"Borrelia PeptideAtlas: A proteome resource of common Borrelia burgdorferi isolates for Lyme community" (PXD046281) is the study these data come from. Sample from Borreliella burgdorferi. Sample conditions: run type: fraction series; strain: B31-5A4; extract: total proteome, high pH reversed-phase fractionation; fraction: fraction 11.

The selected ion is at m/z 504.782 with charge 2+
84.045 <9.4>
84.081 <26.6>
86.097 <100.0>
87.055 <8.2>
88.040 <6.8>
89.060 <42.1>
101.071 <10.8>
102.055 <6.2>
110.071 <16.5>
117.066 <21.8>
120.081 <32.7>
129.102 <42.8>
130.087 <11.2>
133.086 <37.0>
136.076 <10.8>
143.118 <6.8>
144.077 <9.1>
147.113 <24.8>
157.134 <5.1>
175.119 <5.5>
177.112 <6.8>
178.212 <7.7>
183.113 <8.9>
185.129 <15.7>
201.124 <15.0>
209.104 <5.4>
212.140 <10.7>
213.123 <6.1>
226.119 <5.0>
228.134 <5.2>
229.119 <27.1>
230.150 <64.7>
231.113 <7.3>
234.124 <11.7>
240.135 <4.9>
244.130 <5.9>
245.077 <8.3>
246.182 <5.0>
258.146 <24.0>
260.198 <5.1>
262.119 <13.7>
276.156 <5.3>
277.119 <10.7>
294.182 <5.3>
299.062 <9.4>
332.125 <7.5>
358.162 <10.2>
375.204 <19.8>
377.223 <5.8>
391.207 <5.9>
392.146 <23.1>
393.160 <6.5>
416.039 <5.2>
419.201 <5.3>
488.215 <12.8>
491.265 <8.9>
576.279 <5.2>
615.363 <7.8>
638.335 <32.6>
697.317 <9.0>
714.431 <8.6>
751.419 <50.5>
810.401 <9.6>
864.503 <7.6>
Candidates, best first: not identified